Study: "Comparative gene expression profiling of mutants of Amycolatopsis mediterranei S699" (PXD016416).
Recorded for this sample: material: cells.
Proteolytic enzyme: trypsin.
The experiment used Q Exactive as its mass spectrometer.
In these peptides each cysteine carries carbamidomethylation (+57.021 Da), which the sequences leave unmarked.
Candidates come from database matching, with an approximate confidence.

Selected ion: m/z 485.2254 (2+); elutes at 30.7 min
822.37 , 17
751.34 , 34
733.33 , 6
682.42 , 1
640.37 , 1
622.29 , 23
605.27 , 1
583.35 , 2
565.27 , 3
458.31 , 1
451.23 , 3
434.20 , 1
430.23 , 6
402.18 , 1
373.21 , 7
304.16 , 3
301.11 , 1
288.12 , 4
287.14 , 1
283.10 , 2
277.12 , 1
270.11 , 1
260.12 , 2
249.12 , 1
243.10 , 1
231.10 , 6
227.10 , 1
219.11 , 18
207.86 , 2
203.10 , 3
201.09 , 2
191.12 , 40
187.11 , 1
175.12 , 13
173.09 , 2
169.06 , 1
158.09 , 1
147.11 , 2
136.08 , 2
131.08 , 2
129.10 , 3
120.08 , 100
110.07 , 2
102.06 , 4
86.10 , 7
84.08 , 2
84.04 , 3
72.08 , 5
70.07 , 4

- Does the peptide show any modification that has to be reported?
  No, there is none to report.

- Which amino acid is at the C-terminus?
  R, arginine.

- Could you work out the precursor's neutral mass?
  Using (m/z − 1.00728) × 2, the mass is 968.436 Da.

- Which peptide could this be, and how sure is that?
  FAEGNFER
Confidence: very high, 99%

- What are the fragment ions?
  175.12: y1 | 304.16: y2 | 451.23: y3 | 565.27: y4 | 622.29: y5 | 751.34: y6 | 822.37: y7 | 219.11: b2 | 158.09: y1-NH3 | 287.14: y2-NH3 | 434.20: y3-NH3 | 605.27: y5-NH3 | 733.33: y6-H2O | 191.12: a2 | 173.09: AE-CO internal | 201.09: AE internal | 249.12: FE-CO internal | 277.12: FE internal | 283.10: EGN-H2O internal | 301.11: EGN internal | 84.04: E-H2O immonium | 102.06: E immonium | 120.08: F immonium

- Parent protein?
  Aldo/keto reductase (RAM_04545, A0A9R0U6A4), residues 229 to 236.